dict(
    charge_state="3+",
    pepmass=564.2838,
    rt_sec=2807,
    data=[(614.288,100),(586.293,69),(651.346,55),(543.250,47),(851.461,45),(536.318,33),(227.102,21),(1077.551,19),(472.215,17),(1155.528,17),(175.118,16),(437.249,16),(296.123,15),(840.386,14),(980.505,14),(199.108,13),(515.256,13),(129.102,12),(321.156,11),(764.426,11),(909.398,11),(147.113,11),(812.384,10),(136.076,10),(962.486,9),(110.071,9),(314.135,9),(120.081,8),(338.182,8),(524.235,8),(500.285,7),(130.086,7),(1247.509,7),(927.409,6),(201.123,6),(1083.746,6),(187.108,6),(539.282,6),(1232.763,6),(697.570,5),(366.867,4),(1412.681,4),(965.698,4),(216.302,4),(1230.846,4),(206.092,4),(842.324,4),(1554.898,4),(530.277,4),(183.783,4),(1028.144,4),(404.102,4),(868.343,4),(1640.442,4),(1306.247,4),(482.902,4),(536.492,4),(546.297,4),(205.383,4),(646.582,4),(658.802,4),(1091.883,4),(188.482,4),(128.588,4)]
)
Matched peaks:
136.076	imm(Y)
175.118	y1
199.108	int(PE-CO)
201.123	int(SL)
227.102	int(PE)
296.123	int(PES-H2O)
314.135	int(PES)
321.156	y2-NH3
338.182	y2
437.249	y3
472.215	b4
515.256	a5
530.277	y9-H2O 2+
536.318	y4
539.282	y9 2+
543.250	b5
586.293	a6
614.288	b6
651.346	y5
764.426	y6
812.384	a8
840.386	b8
851.461	y7
909.398	b9-H2O
927.409	b9
962.486	y8-H2O
980.505	y8
1077.551	y9
1155.528	b11
Peptide call: RGEEAAPESLDVVYR
Match confidence: 0.99
Modified residues: none
Molecular formula: C72H115N21O26
Calculated mass: 1689.8322 Da
Mass error: -1.6 ppm
Intensity explained: 77%
Bond coverage: 11 of 14
Taxon: Homo sapiens

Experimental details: The sample material stems from Homo sapiens. Sample details: clinical group: histologically normal; time: adult; material: testis; extract: basic reversed-phase peptide fractionation; method: basic reversed-phase fractionation, LTQ Orbitrap Elite; fraction: 20. enzyme=trypsin. Acquired with HCD fragmentation.